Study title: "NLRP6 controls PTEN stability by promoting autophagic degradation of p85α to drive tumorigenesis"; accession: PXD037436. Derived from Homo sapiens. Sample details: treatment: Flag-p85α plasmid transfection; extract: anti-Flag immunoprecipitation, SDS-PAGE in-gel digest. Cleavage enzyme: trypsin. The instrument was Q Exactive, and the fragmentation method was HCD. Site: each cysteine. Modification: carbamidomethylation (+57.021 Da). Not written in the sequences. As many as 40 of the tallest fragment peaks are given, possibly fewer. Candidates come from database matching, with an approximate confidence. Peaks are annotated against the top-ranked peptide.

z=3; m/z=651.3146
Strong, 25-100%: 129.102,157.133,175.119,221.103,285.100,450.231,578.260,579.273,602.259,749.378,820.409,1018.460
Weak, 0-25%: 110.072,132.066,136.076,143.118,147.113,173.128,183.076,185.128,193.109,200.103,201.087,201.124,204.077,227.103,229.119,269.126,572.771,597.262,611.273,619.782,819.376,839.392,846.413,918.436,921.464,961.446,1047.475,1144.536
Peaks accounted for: y1 +R 175.119 | y4 +SST 450.231 | y5 +E 579.273 | y7 +GL 749.378 | y8 +A 820.409 | y9 +T 921.464 | b2 +AQ 200.103 | b2-NH3 183.076 | b3-H2O 269.126 | LA-CO internal 157.133 | SL-CO internal 173.128 | LA internal 185.128 | AE internal 201.087 | SL internal 201.124
ID: AQSLAEQTSDTAGLESSTR 90%
Calculated monoisotopic mass: 1950.9130 Da
Error: +4.6 ppm
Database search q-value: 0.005
From protein: Transcriptional repressor NF-X1 (NFX1, Q12986)
Taxon: Homo sapiens
Precursor neutral mass: 1950.922 Da